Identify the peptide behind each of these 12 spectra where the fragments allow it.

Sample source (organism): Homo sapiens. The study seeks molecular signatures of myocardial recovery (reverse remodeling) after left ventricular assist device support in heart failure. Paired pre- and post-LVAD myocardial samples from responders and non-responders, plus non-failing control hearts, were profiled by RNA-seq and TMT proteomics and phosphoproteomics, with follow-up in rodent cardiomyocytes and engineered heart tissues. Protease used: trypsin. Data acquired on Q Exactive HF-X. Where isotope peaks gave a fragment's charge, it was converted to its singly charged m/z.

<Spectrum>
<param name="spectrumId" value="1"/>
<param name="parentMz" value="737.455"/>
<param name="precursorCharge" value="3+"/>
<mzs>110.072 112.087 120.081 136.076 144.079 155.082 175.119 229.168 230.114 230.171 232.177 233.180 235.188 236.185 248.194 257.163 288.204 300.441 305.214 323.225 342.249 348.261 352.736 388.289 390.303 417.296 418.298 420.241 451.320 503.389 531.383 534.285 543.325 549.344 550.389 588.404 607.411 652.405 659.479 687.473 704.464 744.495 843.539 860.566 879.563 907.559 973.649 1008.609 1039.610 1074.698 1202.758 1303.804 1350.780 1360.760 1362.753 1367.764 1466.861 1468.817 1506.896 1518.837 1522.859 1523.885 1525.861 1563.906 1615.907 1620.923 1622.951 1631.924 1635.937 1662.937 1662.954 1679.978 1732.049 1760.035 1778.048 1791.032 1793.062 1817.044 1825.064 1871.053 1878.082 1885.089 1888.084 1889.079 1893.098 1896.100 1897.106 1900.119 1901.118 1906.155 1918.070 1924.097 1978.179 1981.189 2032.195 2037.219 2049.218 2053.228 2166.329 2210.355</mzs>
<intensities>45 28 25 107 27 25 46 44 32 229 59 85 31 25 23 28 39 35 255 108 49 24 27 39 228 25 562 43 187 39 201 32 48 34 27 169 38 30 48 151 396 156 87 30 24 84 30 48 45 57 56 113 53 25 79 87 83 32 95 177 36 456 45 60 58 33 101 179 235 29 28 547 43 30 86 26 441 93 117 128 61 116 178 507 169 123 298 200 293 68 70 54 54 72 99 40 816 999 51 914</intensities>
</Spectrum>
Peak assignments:
- y1, 451.32
- y2, 550.39
- y3, 607.41
- y4, 704.46
- y4 2+, 352.74
- y5, 860.57
- y6, 973.65
- y7, 1074.70
- y8, 1202.76
- y9, 1303.80
- y9 2+, 652.41
- y10, 1466.86
- y11, 1523.89
- y12, 1622.95
- y13, 1679.98
- y14, 1793.06
- b1, 418.30
- b2, 531.38
- b3, 588.40
- b4, 687.47
- b5, 744.50
- b6, 907.56
- b7, 1008.61
- b11, 1506.90
- b14, 1760.04
- y5-NH3, 843.54
- y13-NH3, 1662.95
- a1, 390.30
- a2, 503.39
- a4, 659.48
- a6, 879.56
- a14, 1732.05
- prec, 2210.36
- immonium R-NH3, 112.09
- immonium Y, 136.08
- intact tag, 305.21
Proposed peptide: (tmtpro)-LIGVGYTQTLRPGVK(tmtpro)
Posterior probability: 99%
Other candidates: n/a
Protein: Non-selective voltage-gated ion channel VDAC2 (VDAC2, P45880); Precursor neutral mass: 2209.343 Da; Specificity: one end was not made by the enzyme; Order taken from the database: none

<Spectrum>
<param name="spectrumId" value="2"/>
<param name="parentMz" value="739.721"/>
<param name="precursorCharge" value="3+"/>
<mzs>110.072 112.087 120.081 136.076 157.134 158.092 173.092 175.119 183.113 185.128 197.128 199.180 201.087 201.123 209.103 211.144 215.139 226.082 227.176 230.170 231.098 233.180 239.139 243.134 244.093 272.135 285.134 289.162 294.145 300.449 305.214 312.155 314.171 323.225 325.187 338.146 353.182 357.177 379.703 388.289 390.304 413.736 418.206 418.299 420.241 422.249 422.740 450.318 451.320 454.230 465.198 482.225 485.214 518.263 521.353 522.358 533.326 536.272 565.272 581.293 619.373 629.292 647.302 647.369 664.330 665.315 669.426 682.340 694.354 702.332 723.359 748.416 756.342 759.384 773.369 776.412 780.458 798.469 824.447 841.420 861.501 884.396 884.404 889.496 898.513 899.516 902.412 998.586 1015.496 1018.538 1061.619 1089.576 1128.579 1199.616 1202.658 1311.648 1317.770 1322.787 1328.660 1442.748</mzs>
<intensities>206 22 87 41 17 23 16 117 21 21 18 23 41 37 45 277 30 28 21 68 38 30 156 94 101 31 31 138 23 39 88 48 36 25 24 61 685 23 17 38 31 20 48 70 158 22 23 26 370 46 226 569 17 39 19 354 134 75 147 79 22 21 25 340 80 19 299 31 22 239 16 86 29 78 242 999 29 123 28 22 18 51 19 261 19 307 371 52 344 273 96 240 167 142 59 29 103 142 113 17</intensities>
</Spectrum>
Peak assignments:
- y1, 175.12
- y2, 289.16
- y3, 418.21
- y4, 565.27
- y5, 702.33
- y6, 773.37
- y7, 902.41
- y8, 1015.50
- y9, 1128.58
- y10, 1199.62
- y11, 1328.66
- b1, 420.24
- b2, 533.33
- b3, 647.37
- b4, 776.41
- b5, 889.50
- b6, 1018.54
- b7, 1089.58
- b8, 1202.66
- y1-NH3, 158.09
- y2-NH3, 272.14
- y6-NH3, 756.34
- y7-H2O, 884.40
- b4-NH3, 759.38
- a3, 619.37
- a4, 748.42
- a5, 861.50
- int. AL-CO, 157.13
- int. Q(deam)A-CO, 173.09
- int. AL, 185.13
- int. LI-CO, 199.18
- int. Q(deam)A, 201.09
- int. AH, 209.10
- int. EL-CO, 215.14
- int. NE-H2O, 226.08
- int. LI, 227.18
- int. EL, 243.13
- int. NE, 244.09
- int. HF, 285.13
- int. LQ(deam)A, 314.17
- int. EAH, 338.15
- int. LNE, 357.18
- int. EAHF, 485.21
- immonium H, 110.07
- immonium R-NH3, 112.09
- immonium F, 120.08
- intact tag, 305.21
Proposed peptide: (tmtpro)-DLNELQ(deam)ALIEAHFENR
Posterior probability: 99%
Other candidates: n/a
Protein: Troponin T, cardiac muscle (TNNT2, P45379); Precursor neutral mass: 2216.141 Da; Order taken from the database: none

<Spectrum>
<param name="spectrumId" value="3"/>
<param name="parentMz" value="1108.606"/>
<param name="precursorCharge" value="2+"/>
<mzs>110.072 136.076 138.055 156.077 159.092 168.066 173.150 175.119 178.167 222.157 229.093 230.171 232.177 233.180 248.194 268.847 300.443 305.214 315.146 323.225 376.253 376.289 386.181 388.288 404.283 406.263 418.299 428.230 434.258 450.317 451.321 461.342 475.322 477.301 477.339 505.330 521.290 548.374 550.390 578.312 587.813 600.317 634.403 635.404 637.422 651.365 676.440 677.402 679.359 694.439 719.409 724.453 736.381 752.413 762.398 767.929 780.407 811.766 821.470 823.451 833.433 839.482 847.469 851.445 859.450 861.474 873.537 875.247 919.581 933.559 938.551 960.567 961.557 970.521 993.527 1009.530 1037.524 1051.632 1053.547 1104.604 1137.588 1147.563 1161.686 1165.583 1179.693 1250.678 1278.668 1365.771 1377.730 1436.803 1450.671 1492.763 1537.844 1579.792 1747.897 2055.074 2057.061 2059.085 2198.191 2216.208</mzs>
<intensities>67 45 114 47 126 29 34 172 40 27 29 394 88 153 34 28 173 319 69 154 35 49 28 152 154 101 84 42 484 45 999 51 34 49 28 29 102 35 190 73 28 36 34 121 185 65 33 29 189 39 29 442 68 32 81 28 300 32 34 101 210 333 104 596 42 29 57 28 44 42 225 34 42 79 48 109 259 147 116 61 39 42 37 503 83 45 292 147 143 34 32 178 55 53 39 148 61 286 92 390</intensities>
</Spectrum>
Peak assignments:
- y1, 451.32
- y2, 550.39
- y3, 637.42
- y4, 724.45
- y5, 839.48
- y6, 938.55
- y7, 1051.63
- y8, 1179.69
- y9, 1365.77
- y10, 1436.80
- y11, 1537.84
- b1, 434.26
- b2, 521.29
- b3, 578.31
- b4, 679.36
- b5, 780.41
- b6, 851.45
- b7, 1037.52
- b8, 1165.58
- b9, 1278.67
- b10, 1377.73
- b11, 1492.76
- b12, 1579.79
- y5-H2O, 821.47
- y8-H2O, 1161.69
- b5-H2O, 762.40
- b6-H2O, 833.43
- b8-H2O, 1147.56
- b14-H2O, 1747.90
- a1, 406.26
- a4, 651.37
- a5, 752.41
- a6, 823.45
- a7, 1009.53
- a8, 1137.59
- a9, 1250.68
- prec, 2216.21
- int. WQ, 315.15
- int. AWQ, 386.18
- int. WQL, 428.23
- immonium W, 159.09
- intact tag, 305.21
Proposed peptide: (tmtpro)-ESGTTAWQLVN(deam)SSVK(tmtpro)
Posterior probability: 99%
Other candidates: n/a
Protein: Titin (TTN, Q8WZ42); Precursor neutral mass: 2215.197 Da; Order taken from the database: none

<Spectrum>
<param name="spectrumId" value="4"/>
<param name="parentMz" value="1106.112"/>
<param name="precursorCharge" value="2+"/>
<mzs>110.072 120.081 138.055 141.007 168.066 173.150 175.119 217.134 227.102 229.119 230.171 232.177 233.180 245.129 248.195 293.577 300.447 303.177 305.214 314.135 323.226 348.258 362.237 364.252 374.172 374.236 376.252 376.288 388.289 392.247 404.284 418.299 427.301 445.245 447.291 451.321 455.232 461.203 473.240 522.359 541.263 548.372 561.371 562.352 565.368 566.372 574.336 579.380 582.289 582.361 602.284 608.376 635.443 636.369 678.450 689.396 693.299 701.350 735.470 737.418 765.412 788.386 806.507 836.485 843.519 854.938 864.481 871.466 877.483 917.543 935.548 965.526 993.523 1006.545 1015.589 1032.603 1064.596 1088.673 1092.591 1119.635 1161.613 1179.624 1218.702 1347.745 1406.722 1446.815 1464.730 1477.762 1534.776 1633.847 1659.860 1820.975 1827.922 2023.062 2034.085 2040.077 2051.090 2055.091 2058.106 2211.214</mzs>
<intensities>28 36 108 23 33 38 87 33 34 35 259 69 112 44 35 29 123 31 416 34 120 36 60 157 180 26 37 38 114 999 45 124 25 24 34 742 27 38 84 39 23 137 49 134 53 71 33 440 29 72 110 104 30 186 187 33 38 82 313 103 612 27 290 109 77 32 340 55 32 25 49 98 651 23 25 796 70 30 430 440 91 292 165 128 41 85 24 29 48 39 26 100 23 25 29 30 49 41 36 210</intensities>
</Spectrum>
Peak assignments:
- y1, 451.32
- y2, 579.38
- y3, 678.45
- y4, 735.47
- y5, 806.51
- y6, 935.55
- y7, 1032.60
- y8, 1119.64
- y9, 1218.70
- y10, 1347.75
- y11, 1446.82
- b1, 392.25
- b3, 636.37
- b4, 765.41
- b5, 864.48
- b6, 993.52
- b7, 1092.59
- b8, 1179.62
- y2-H2O, 561.37
- y2-NH3, 562.35
- y6-H2O, 917.54
- b8-H2O, 1161.61
- a1, 364.25
- a3, 608.38
- a4, 737.42
- a5, 836.49
- a6, 965.53
- a7, 1064.60
- prec, 2211.21
- int. PF-CO, 217.13
- int. PE, 227.10
- int. EV, 229.12
- int. PF, 245.13
- int. SPE, 314.14
- int. PFE, 374.17
- int. PFEV, 473.24
- int. PEAGVQ, 582.29
- int. PFEVQ(deam), 602.28
- int. PFEVQ(deam)V, 701.35
- immonium F, 120.08
- intact tag, 305.21
Proposed peptide: (tmtpro)-SPFEVQ(deam)VSPEAGVQK(tmtpro)
Posterior probability: 99%
Other candidates: n/a
Protein: Filamin-C (FLNC, Q14315); Precursor neutral mass: 2210.209 Da; Order taken from the database: P2-F3

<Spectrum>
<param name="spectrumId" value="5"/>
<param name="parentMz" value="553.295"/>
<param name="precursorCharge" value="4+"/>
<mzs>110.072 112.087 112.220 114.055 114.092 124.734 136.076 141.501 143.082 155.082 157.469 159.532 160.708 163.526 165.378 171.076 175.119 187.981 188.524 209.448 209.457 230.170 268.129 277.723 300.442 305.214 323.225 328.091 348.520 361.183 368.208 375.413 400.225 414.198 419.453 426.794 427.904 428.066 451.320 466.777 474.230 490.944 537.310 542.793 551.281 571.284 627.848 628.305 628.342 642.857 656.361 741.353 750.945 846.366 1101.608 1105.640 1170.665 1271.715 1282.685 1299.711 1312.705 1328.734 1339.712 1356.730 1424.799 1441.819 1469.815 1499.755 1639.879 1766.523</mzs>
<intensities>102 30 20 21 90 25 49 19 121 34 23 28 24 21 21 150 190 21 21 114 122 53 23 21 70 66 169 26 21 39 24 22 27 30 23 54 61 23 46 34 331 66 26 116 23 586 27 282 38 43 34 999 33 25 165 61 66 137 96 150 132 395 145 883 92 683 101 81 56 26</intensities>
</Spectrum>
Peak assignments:
- y1, 175.12
- y3, 361.18
- y4, 474.23
- y5, 571.28
- y6, 628.31
- y7, 741.35
- b8, 1101.61
- b9 3+, 400.23
- b10, 1299.71
- b11, 1356.73
- b12, 1469.82
- b14, 1639.88
- b8-NH3 2+, 542.79
- b10-NH3, 1282.69
- b11-NH3, 1339.71
- a10, 1271.72
- a11, 1328.73
- a12, 1441.82
- int. P(ox)G-CO, 143.08
- int. GP, 155.08
- int. P(ox)G, 171.08
- int. P(ox)GP, 268.13
- immonium R-NH3, 112.09
- intact tag, 305.21
Proposed peptide: (tmtpro)-RGARGEP(ox)GPTGLP(ox)GPP(ox)GER
Posterior probability: 65%
Other candidates: none of these, 35%
Precursor neutral mass: 2209.151 Da

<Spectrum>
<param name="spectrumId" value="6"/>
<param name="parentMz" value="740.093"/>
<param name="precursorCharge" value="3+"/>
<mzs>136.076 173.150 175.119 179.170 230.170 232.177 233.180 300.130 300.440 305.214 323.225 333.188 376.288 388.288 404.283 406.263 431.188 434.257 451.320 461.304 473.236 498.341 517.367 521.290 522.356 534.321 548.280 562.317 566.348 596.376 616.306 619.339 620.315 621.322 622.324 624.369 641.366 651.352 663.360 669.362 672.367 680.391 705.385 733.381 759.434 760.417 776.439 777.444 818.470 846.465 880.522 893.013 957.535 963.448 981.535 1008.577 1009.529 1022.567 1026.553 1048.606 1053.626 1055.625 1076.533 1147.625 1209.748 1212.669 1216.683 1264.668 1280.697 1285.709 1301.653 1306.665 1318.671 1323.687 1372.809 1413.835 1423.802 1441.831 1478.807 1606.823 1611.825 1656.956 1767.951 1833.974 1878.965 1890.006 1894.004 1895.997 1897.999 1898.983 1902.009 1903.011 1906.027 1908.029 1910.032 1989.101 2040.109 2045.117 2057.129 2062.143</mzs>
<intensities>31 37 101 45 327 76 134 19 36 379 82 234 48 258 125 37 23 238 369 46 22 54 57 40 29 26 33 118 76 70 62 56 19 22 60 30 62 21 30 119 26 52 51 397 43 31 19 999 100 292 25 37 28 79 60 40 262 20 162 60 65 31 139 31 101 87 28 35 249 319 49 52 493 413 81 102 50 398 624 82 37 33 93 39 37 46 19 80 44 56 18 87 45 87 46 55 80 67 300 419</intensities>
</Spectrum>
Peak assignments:
- y1, 451.32
- y2, 566.35
- y3, 680.39
- y4, 777.44
- y5, 1209.75
- y6, 1372.81
- y9, 1656.96
- y10 2+, 893.01
- b1, 434.26
- b2, 562.32
- b3, 619.34
- b4, 733.38
- b5, 846.47
- b6, 1009.53
- b7, 1441.83
- b10, 1767.95
- y3-NH3, 663.36
- y4-H2O, 759.43
- y4-NH3, 760.42
- a1, 406.26
- a2, 534.32
- a4, 705.39
- a5, 818.47
- a6, 981.54
- a7, 1413.84
- int. QGN, 300.13
- immonium Y, 136.08
- intact tag, 305.21
Proposed peptide: (tmtpro)-EQGNIYK(tmtpro)PNN(deam)K(tmtpro)
Posterior probability: 99%
Other candidates: n/a
Protein: Caveolin-1 (CAV1, Q03135); Precursor neutral mass: 2217.257 Da; Order taken from the database: none

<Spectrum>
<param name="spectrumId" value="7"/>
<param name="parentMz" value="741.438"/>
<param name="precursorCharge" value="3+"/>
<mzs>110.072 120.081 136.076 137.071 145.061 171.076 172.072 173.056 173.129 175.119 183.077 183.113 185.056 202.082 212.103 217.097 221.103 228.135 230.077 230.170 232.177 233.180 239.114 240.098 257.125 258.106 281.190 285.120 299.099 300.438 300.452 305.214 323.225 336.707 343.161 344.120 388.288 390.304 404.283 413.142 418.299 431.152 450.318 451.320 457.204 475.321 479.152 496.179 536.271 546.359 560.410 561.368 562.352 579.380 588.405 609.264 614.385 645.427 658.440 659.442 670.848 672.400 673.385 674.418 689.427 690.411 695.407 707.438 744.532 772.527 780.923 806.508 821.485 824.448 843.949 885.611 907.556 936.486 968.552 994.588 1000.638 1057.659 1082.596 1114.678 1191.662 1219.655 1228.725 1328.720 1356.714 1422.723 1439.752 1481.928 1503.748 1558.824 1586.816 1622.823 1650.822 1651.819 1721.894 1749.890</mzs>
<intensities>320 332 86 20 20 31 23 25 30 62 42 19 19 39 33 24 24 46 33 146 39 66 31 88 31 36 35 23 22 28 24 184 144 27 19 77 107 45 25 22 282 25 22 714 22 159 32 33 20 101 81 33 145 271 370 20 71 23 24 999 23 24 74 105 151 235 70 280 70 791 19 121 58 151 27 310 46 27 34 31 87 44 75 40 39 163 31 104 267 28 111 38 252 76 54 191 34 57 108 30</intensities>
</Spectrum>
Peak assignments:
- y1, 451.32
- y2, 579.38
- y3, 707.44
- y4, 806.51
- y5, 907.56
- y6, 994.59
- b1, 418.30
- b2, 475.32
- b3, 588.41
- b4, 659.44
- b5, 772.53
- b6, 885.61
- b7, 1000.64
- b8, 1057.66
- b9, 1114.68
- b10, 1228.73
- y2-H2O, 561.37
- y2-NH3, 562.35
- y3-H2O, 689.43
- y3-NH3, 690.41
- a1, 390.30
- a3, 560.41
- a5, 744.53
- int. N(deam)G-CO, 145.06
- int. GN, 172.07
- int. N(deam)G, 173.06
- int. NS, 202.08
- int. VQ, 228.14
- int. N(deam)GG, 230.08
- int. QQ, 257.13
- int. LN(deam)GG, 343.16
- int. N(deam)GGN, 344.12
- intact tag, 305.21
Proposed peptide: (tmtpro)-LGIAILN(deam)GGNSTVQQK(tmtpro)
Posterior probability: 99%
Other candidates: n/a
Protein: Ryanodine receptor 2 (RYR2, Q92736); Precursor neutral mass: 2221.292 Da; Order taken from the database: none

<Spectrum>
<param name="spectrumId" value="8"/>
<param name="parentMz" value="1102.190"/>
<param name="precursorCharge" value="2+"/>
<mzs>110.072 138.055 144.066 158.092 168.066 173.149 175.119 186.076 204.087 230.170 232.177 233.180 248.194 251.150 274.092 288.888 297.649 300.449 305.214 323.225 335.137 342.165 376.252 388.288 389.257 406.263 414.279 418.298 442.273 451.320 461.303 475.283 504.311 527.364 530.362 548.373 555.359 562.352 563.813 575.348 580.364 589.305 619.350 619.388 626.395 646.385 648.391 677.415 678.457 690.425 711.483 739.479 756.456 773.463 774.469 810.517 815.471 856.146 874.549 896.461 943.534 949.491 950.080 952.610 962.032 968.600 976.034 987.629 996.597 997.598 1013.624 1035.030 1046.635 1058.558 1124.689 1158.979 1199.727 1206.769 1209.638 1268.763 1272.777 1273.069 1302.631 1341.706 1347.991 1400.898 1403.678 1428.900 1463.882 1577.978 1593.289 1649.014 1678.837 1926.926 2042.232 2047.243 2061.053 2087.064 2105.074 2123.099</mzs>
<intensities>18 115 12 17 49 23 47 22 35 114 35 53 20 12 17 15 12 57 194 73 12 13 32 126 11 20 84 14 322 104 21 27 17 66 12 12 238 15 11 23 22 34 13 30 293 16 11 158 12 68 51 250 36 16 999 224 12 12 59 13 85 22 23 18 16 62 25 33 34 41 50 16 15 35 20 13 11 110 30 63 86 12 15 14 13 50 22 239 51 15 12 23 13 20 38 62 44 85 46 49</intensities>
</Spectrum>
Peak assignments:
- y1, 451.32
- y2, 580.36
- y3, 677.42
- y4, 774.47
- y5, 1206.77
- y7, 1463.88
- b1, 442.27
- b2, 555.36
- b3, 626.40
- b4, 739.48
- b5, 810.52
- b6, 996.60
- b7, 1428.90
- y2-H2O, 562.35
- y4-H2O, 756.46
- a1, 414.28
- a2, 527.36
- a4, 711.48
- a6, 968.60
- a7, 1400.90
- int. K(tmtpro)P, 530.36
- int. WK(tmtpro), 619.39
- int. AWK(tmtpro), 690.43
- immonium H, 110.07
- intact tag, 305.21
- b6 iso1, 997.60
Proposed peptide: (tmtpro)-HIAIAWK(tmtpro)PPEK(tmtpro) as its M+1 isotope
Posterior probability: 90%
Other candidates: n/a
Protein: Titin (TTN, Q8WZ42); Precursor neutral mass: 2202.365 Da (M+1 peak); Order taken from the database: none

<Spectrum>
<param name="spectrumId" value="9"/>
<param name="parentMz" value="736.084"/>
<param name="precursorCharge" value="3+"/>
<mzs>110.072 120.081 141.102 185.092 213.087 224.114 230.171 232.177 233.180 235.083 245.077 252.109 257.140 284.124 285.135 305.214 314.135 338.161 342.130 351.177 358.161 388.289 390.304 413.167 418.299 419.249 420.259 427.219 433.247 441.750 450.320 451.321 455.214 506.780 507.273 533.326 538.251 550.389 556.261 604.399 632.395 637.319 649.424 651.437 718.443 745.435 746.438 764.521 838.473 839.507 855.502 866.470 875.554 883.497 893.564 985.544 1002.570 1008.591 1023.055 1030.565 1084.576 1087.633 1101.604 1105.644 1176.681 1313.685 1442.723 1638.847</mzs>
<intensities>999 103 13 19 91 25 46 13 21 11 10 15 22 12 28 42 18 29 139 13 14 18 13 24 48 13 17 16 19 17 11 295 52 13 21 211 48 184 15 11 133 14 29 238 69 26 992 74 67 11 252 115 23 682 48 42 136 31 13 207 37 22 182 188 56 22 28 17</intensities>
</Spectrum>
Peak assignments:
- y1, 451.32
- y2, 550.39
- y3, 651.44
- y4, 764.52
- y5, 893.56
- y6, 1008.59
- y7, 1105.64
- y8, 1176.68
- b1, 418.30
- b2, 533.33
- b3, 632.40
- b4, 746.44
- b5, 883.50
- b6, 1030.57
- b7, 1101.60
- b9, 1313.69
- b10, 1442.72
- y5-H2O, 875.55
- y7-H2O, 1087.63
- b5-NH3, 866.47
- b5-H2O 2+, 433.25
- b6-H2O 2+, 506.78
- b6-NH3 2+, 507.27
- b7-NH3, 1084.58
- b12-H2O, 1638.85
- a1, 390.30
- a3, 604.40
- a4, 718.44
- a5, 855.50
- a6, 1002.57
- int. PD-CO, 185.09
- int. PD, 213.09
- int. NH-CO, 224.11
- int. DE, 245.08
- int. NH, 252.11
- int. HF-CO, 257.14
- int. APD, 284.12
- int. HF, 285.14
- int. PDE, 342.13
- int. VNH, 351.18
- int. DEL, 358.16
- int. APDE, 413.17
- int. PDEL, 455.21
- int. PDELT, 556.26
- immonium H, 110.07
- immonium F, 120.08
- intact tag, 305.21
Proposed peptide: (tmtpro)-LDVNHFAPDELTVK(tmtpro)
Posterior probability: 99%
Other candidates: n/a
Protein: Heat shock protein beta-1 (HSPB1, P04792); Precursor neutral mass: 2205.230 Da; Specificity: one end was not made by the enzyme; Order taken from the database: none

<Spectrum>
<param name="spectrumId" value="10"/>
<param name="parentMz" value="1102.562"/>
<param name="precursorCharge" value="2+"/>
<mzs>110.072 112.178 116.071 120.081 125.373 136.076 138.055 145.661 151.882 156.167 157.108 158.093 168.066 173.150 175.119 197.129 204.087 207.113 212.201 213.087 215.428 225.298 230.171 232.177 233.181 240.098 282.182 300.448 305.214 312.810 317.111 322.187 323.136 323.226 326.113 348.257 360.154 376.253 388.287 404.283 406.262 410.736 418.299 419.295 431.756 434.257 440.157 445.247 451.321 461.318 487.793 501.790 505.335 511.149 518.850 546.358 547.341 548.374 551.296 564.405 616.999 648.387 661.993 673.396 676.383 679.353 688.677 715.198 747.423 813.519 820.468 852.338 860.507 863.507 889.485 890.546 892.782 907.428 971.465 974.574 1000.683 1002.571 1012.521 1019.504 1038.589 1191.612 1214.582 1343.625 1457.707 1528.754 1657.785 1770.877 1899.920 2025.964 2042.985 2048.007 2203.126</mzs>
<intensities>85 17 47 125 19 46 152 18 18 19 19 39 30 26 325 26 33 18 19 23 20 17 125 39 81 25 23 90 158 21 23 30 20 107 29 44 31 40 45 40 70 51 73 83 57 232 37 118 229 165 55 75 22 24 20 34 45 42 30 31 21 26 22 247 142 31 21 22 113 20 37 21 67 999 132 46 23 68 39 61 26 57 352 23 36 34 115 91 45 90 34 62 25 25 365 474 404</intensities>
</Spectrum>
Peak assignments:
- y1, 175.12
- y2, 322.19
- y4, 551.30
- y5, 679.35
- y8, 1012.52
- y10, 1214.58
- y11, 1343.63
- b1, 434.26
- b2, 547.34
- b3, 676.38
- b4, 747.42
- b5, 860.51
- b8, 1191.61
- y1-H2O, 157.11
- y1-NH3, 158.09
- a1, 406.26
- a3, 648.39
- prec, 2203.13
- immonium F, 120.08
- intact tag, 305.21
Proposed peptide: (tmtpro)-EIEAIESDSFVQQTFR as its M+1 isotope
Posterior probability: 99%
Other candidates: n/a
Protein: Serine/Arginine-related protein 53 (RSRC1, Q96IZ7); Precursor neutral mass: 2203.109 Da (M+1 peak); Order taken from the database: S7-D8, S9-V11, Q13-T14

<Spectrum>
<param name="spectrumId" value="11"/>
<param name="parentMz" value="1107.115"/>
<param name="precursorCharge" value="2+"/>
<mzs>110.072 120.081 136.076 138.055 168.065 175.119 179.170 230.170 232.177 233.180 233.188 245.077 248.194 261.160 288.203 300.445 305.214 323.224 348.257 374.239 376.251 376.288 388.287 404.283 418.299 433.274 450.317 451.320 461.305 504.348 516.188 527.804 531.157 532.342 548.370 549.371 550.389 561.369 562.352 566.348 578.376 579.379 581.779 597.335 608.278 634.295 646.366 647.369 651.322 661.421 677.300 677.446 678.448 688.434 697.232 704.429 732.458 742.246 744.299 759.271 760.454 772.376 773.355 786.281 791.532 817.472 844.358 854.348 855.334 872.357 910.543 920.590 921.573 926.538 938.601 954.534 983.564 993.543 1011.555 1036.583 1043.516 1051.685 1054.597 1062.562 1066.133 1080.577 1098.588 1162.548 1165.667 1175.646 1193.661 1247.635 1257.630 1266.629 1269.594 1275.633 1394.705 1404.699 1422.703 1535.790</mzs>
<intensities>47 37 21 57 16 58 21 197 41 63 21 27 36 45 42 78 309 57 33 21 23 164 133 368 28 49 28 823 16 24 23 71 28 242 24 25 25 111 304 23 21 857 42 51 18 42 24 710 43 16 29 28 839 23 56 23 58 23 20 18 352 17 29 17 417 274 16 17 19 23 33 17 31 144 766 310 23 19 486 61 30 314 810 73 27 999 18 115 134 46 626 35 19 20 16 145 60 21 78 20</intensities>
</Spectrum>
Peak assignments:
- y1, 451.32
- y2, 579.38
- y3, 678.45
- y4, 791.53
- y5, 938.60
- y6, 1051.69
- b1, 404.28
- b2, 532.34
- b3, 647.37
- b4, 760.45
- b5, 817.47
- b6, 954.53
- b7, 1011.56
- b8, 1162.55
- b8 2+, 581.78
- b9, 1275.63
- b10, 1422.70
- b11, 1535.79
- y2-H2O, 561.37
- y2-NH3, 562.35
- y3-NH3, 661.42
- y5-NH3, 921.57
- b7-H2O, 993.54
- b9-H2O, 1257.63
- b10-H2O, 1404.70
- a1, 376.29
- a2, 504.35
- a4, 732.46
- a6, 926.54
- a7, 983.56
- a9, 1247.64
- a10, 1394.71
- int. IF, 261.16
- immonium H, 110.07
- immonium F, 120.08
- intact tag, 305.21
Proposed peptide: (tmtpro)-VQDLGHGC(triox)IFLVQK(tmtpro)
Posterior probability: 90%
Other candidates: n/a
Protein: Talin-2 (TLN2, Q9Y4G6); Precursor neutral mass: 2212.215 Da; Order taken from the database: none

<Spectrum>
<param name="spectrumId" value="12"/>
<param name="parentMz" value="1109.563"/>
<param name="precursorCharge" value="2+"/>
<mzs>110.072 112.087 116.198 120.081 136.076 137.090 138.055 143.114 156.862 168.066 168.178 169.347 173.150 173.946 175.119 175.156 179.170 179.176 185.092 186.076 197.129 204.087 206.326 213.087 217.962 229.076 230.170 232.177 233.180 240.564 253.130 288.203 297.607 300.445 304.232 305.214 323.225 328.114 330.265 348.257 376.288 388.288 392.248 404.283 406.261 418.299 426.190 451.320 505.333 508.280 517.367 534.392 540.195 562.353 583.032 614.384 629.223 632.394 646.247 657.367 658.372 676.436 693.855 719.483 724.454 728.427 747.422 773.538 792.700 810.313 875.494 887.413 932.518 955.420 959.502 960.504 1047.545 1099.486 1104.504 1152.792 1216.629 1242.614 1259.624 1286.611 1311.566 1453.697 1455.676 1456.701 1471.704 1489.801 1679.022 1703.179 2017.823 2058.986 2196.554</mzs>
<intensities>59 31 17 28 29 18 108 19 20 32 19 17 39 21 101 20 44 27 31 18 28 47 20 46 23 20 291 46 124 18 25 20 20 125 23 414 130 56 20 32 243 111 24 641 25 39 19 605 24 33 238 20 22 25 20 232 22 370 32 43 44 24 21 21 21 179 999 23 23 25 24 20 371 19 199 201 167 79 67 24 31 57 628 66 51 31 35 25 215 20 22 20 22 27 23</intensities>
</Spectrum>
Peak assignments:
- y1, 451.32
- y2, 614.38
- y3, 728.43
- y4, 875.49
- y5, 932.52
- y6, 1047.55
- y8, 1259.62
- y10, 1471.70
- b1, 404.28
- b2, 517.37
- b3, 632.39
- b4, 747.42
- b6, 959.50
- b9, 1286.61
- y10-H2O, 1453.70
- a1, 376.29
- int. DP-CO, 185.09
- int. DP, 213.09
- int. DDP, 328.11
- int. PDPDD, 540.20
- int. PDDGFN, 646.25
- immonium F, 120.08
- immonium Y, 136.08
- intact tag, 305.21
- b6 iso1, 960.50
Proposed peptide: (tmtpro)-VLDDPDPDDGFNYK(tmtpro)
Posterior probability: 99%
Other candidates: n/a
Protein: Calumenin (CALU, O43852); Precursor neutral mass: 2217.111 Da; Specificity: one end was not made by the enzyme; Order taken from the database: P5-D6, P7-D8